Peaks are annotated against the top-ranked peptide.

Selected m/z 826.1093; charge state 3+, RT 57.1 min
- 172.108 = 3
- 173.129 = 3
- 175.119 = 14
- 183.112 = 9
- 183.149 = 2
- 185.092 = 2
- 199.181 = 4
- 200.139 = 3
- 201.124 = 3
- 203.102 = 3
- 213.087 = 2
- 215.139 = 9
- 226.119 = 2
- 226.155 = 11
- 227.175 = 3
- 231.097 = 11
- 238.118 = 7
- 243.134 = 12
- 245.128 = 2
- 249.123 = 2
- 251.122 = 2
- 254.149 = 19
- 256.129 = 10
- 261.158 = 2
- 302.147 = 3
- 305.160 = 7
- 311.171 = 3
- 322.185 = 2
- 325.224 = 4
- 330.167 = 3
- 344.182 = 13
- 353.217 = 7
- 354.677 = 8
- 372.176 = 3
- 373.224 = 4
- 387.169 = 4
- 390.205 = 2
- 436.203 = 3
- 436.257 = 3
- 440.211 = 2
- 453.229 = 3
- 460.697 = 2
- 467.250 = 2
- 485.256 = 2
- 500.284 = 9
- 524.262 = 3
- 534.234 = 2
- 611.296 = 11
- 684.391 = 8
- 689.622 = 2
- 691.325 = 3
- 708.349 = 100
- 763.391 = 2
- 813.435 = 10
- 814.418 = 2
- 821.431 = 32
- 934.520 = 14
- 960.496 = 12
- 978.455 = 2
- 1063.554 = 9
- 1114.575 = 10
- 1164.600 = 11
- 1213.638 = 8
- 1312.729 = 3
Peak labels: 175.119 (y1), 322.185 (y2), 453.229 (y3), 524.262 (y4), 611.296 (y5), 708.349 (y6), 354.677 (y6²⁺), 821.431 (y7), 934.520 (y8), 1063.554 (y9), 1164.600 (y10), 200.139 (b2), 684.391 (b6), 813.435 (b7), 960.496 (b8), 1114.575 (b10), 1213.638 (b11), 1312.729 (b12), 305.160 (y2-NH3), 436.203 (y3-NH3), 691.325 (y6-NH3), 183.112 (b2-NH3), 311.171 (b3-H2O), 440.211 (b4-H2O), 763.391 (b14-NH3²⁺), 173.129 (int(VT-CO)), 185.092 (int(PS)), 199.181 (int(LL-CO)), 201.124 (int(VT)), 203.102 (int(TE-CO)), 213.087 (int(TE-H2O)), 215.139 (int(EL-CO)), 227.175 (int(LL)), 231.097 (int(TE)), 238.118 (int(PSA-H2O)), 243.134 (int(EL)), 245.128 (int(FP)), 254.149 (int(PGV)), 256.129 (int(PSA)), 302.147 (int(FPG)), 330.167 (int(VTE)), 344.182 (int(TEL)), 353.217 (int(PGVV)), 372.176 (int(EEL)), 387.169 (int(PSAM)), 390.205 (int(LEF)), 485.256 (int(EELL)), 534.234 (int(PSAMF))
Proposed sequence: AKEELLEFPGVVTELLPSAMFR
ID confidence: 99%
Calculated mass: 2475.3083 Da | Mass error: -0.9 ppm | Share of listed intensity explained: 88% | Bonds covered: 16 of 21 | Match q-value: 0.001 | Protein match: Translation initiation factor IF-1 (infA, A0A3G8M4T0) | Residues: 2-23 | Precursor neutral mass: 2475.306 Da | Order not fixed by the main ion series: A1-K2, E3-L6, P9-G10

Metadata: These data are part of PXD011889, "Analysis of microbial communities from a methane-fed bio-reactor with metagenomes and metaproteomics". Recorded for this sample: organism: bioreactor microbial community (Methylocystis, Pseudoxanthomonas, Meiothermus); treatment: methane with selenate as electron acceptor. Digestion: trypsin. Spectra were recorded on Q Exactive Plus using HCD fragmentation.